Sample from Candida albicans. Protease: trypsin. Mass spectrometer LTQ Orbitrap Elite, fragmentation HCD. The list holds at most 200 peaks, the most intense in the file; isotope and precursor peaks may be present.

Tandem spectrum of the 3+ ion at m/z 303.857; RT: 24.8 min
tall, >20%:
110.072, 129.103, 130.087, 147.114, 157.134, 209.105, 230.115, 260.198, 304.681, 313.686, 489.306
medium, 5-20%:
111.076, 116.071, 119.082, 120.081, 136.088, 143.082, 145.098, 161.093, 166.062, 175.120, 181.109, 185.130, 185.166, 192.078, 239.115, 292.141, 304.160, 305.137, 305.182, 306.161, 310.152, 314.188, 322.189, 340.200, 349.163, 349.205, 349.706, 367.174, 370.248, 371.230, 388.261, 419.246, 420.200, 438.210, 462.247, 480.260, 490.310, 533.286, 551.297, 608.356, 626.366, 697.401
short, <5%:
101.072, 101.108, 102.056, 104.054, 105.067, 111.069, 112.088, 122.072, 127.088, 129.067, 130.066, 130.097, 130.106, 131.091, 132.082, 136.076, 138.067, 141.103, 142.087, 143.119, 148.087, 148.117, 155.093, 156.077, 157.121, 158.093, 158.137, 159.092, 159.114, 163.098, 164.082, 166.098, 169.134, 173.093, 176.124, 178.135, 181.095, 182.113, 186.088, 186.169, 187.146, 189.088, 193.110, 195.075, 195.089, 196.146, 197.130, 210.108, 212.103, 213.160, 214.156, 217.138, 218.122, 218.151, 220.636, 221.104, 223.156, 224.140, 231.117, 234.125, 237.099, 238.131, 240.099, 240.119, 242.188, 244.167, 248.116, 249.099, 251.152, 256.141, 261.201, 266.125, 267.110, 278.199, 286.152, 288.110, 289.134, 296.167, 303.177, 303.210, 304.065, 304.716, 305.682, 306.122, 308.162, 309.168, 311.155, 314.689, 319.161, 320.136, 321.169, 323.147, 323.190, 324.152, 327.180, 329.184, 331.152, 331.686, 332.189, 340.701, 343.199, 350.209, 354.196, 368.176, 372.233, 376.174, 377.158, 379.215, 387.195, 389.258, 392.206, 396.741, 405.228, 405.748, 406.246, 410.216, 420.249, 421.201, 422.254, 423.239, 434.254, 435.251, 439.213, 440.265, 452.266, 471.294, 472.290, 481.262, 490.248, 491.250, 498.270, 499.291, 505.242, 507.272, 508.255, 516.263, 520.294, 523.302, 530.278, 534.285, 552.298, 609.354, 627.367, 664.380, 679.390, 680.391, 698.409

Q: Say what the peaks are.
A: 101.072 immonium Q | 101.108 immonium K | 110.072 immonium H | 111.076 immonium H M+1 | 129.103 y1-H2O | 130.087 y1-NH3 | 131.091 y1-NH3 M+1 | 147.114 y1 | 148.117 y1 M+1 | 157.134 internal LA-CO | 158.137 internal LA-CO M+1 | 181.109 internal AH-CO | 182.113 internal AH-CO M+1 | 185.130 internal LA | 185.166 a2 | 186.169 a2 M+1 | 209.105 internal AH | 210.108 internal AH M+1 | 212.103 internal TQ-H2O | 213.160 b2 | 221.104 internal HT-H2O | 230.115 internal TQ | 231.117 internal TQ M+1 | 239.115 internal HT | 240.119 internal HT M+1 | 242.188 y2-H2O | 260.198 y2 | 261.201 y2 M+1 | 292.141 internal AHT-H2O | 310.152 internal AHT | 311.155 internal AHT M+1 | 313.686 y5++ | 314.188 y5++ M+1 | 314.689 y5++ M+2 | 322.189 internal LAH | 323.190 internal LAH M+1 | 340.200 y6-H2O++ | 340.701 y6-H2O++ M+1 | 343.199 internal TQI | 349.163 internal HTQ-H2O | 349.205 y6++ | 349.706 y6++ M+1 | 350.209 y6++ M+2 | 367.174 internal HTQ | 368.176 internal HTQ M+1 | 370.248 y3-H2O | 371.230 y3-NH3 | 372.233 y3-NH3 M+1 | 388.261 y3 | 396.741 y7-H2O++ | 405.748 y7++ | 423.239 internal LAHT | 438.210 internal AHTQ | 439.213 internal AHTQ M+1 | 471.294 y4-H2O | 480.260 internal HTQI | 481.262 internal HTQI M+1 | 489.306 y4 | 490.310 y4 M+1 | 608.356 y5-H2O | 609.354 y5-H2O M+1 | 626.366 y5 | 627.367 y5 M+1 | 679.390 y6-H2O | 680.391 y6-H2O M+1 | 697.401 y6 | 698.409 y6 M+1

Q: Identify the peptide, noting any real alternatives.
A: VLAHTQIK [99%]